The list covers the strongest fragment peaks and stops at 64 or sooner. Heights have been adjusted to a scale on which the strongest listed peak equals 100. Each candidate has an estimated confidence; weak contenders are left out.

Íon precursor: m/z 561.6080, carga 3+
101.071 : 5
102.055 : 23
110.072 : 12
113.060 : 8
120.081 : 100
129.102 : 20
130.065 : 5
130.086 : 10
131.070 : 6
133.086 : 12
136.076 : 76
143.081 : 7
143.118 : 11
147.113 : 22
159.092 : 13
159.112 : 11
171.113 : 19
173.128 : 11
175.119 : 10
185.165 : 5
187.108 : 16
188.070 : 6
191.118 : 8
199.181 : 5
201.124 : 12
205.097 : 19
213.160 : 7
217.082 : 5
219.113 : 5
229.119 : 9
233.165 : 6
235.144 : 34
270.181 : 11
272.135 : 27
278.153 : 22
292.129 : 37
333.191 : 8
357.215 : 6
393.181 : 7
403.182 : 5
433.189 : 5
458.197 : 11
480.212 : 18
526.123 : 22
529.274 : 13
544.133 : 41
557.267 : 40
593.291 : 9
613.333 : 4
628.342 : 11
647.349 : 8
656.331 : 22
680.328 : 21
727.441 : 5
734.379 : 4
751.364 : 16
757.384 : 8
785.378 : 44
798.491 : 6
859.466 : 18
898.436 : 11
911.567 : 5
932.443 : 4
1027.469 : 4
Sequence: RN[Deamidated]EGVVEFASLSDMK, 0.99
Monoisotopic mass: 1681.7981 Da | Error: +2.4 ppm | Explained intensity: 47% | Taxon: Drosophila melanogaster | Stretches of unproven order: R1-N2, E3-G4
Labelled peaks: immonium F at 120.081; b7+ at 785.378; b5+ at 557.267; b2+ at 272.135; immonium E at 102.055; y1+ at 147.113; b6+ at 656.331; y2+ at 278.153; y6+ at 680.328; y1-H2O+ at 129.102; y4+ at 480.212; y7+ at 751.364; a5+ at 529.274; a6+ at 628.342; b4+ at 458.197; y8+ at 898.436; y1-NH3+ at 130.086; y5+ at 593.291; a7+ at 757.384; y3+ at 393.181; internal SLSD at 403.182; y9+ at 1027.469; b8+ at 932.443

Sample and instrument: organism=Drosophila melanogaster. Protein cleavage by trypsin. Spectra from Q Exactive, fragmentation method HCD.